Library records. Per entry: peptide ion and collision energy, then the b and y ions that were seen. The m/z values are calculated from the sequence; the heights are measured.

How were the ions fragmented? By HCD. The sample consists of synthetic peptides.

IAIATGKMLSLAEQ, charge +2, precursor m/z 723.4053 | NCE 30
147.076 51 y1+
185.128 100 b2+
276.119 12 y2+
298.213 48 b3+
347.156 7 y3+
369.250 16 b4+
470.297 10 b5+
493.789 5 b10++
527.319 7 b6+
550.331 8 b11++
585.849 5 b12++
655.414 5 b7+
786.454 20 b8+
899.538 21 b9+
976.513 9 y9+
986.570 36 b10+
1077.561 8 y10+
1099.654 15 b11+
1148.598 14 y11+
1170.692 14 b12+
1299.734 8 b13+

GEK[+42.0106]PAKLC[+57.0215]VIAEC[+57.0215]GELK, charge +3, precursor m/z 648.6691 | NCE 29
147.113 7 y1+
187.071 9 b2+
260.197 7 y2+
357.177 34 b3+
403.689 1 y7++
446.261 5 y4+
460.231 2 y8++
463.742 6 b8++
513.276 7 b9++
525.267 2 b5+
569.818 1 b10++
606.292 12 y5+
710.370 11 y12++
735.334 20 y6+
745.889 5 y13++
766.446 4 b7+
794.415 100 y14++
806.371 59 y7+
879.468 19 y15++
919.455 32 y8+
926.476 8 b8+
1018.524 9 y9+
1025.545 13 b9+
1178.554 13 y10+
1291.638 8 y11+

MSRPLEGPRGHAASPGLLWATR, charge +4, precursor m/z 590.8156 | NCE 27
175.119 5 y1+
267.145 9 y4++
276.167 5 y2+
323.687 9 y5++
347.204 36 y3+
406.877 7 b11+++
430.556 12 b12+++
454.235 16 b13+++
457.266 57 y8++
483.246 30 b14+++
500.782 11 y9++
515.597 7 b15+++
533.283 98 y4+
534.604 61 b16+++
572.298 34 b17+++
609.812 18 b11++
609.993 14 b18+++
645.330 11 b12++
646.367 48 y5+
672.020 5 b19+++
680.849 46 b13++
714.360 5 b6+
724.365 100 b14++
759.451 11 y6+
795.437 4 y15++
801.402 66 b16++
816.473 29 y7+
857.944 61 b17++
913.525 25 y8+
914.486 34 b18++
1000.557 7 y9+

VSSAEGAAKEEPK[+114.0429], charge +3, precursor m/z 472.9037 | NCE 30
131.081 12 y1++
187.108 33 b2+
261.156 17 y1+
358.208 100 y2+
443.735 6 y7++
472.246 5 y8++
474.219 1 b5+
487.251 2 y3+
530.251 1 b11++
536.767 6 y9++
572.286 7 y10++
578.778 2 b12++
615.802 7 y11++
616.294 6 y4+
659.318 10 y12++
744.389 10 y5+
815.426 15 y6+
886.463 12 y7+
943.484 24 y8+
1059.495 1 b11+
1072.527 6 y9+
1143.564 2 y10+

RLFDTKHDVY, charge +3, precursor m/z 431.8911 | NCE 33
182.081 60 y1+
270.192 10 b2+
281.150 4 y2+
381.693 8 y6++
417.261 9 b3+
449.748 12 b7++
507.262 100 b8++
532.288 81 b4+
556.796 24 b9++
633.336 9 b5+
661.330 2 y5+
761.430 21 b6+

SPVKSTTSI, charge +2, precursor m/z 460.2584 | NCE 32
132.102 100 y1+
185.092 46 b2+
219.134 98 y2+
284.160 28 b3+
320.182 10 y3+
351.195 6 b7++
412.255 16 b4+
416.742 39 y8++
499.287 19 b5+
600.335 10 b6+
636.356 38 y6+
701.383 35 b7+
735.425 41 y7+
788.415 27 b8+
832.477 7 y8+

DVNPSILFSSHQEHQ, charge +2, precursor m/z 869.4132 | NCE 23
147.076 5 y1+
215.103 9 b2+
284.135 9 y2+
329.146 16 b3+
413.178 2 y3+
426.198 3 b4+
513.230 7 b5+
541.237 5 y4+
613.302 2 y10++
626.314 7 b6+
656.818 1 y11++
678.295 7 y5+
705.344 100 y12++
739.398 11 b7+
762.365 46 y13++
765.327 9 y6+
796.379 22 b14++
811.900 9 y14++
852.359 27 y7+
886.467 6 b8+
973.499 1 b9+
999.428 32 y8+
1112.512 39 y9+
1197.590 1 b11+
1225.596 6 y10+
1312.628 4 y11+
1325.648 1 b12+
1409.681 11 y12+
1454.691 2 b13+

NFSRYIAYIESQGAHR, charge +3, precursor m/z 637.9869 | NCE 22
175.119 14 y1+
312.178 10 y2+
328.167 30 y6++
383.215 7 y3+
392.688 14 y7++
426.722 6 b7++
440.236 54 y4+
449.230 14 y8++
508.253 52 b8++
530.762 25 y9++
564.795 36 b9++
568.295 14 y5+
629.317 85 b10++
655.327 77 y6+
672.833 10 b11++
765.373 7 b13++
784.370 85 y7+
825.921 12 y14++
852.436 55 b7+
869.421 32 b15++
897.454 23 y8+
1015.500 100 b8+
1128.584 22 b9+

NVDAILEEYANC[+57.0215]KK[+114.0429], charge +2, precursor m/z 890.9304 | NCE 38
214.119 87 b2+
261.156 25 y1+
329.146 100 b3+
389.251 51 y2+
400.183 83 b4+
513.267 15 b5+
549.281 46 y3+
626.351 3 b6+
663.324 38 y4+
734.361 29 y5+
755.393 1 b7+
897.425 21 y6+
1026.467 14 y7+
1155.510 17 y8+
1232.579 2 b11+
1268.594 19 y9+
1381.678 4 y10+
1567.742 2 y12+

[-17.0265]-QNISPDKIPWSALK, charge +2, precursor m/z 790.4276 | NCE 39
147.113 34 y1+
226.082 12 b2+
260.197 22 y2+
331.234 13 y3+
339.166 21 b3+
418.266 28 y4+
426.198 28 b4+
577.832 3 y10++
604.345 8 y5+
621.348 2 y11++
638.278 1 b6+
701.398 100 y6+
766.373 3 b7+
814.482 11 y7+
879.457 28 b8+
942.577 5 y8+
976.510 1 b9+
1057.604 4 y9+
1154.657 10 y10+
1241.689 2 y11+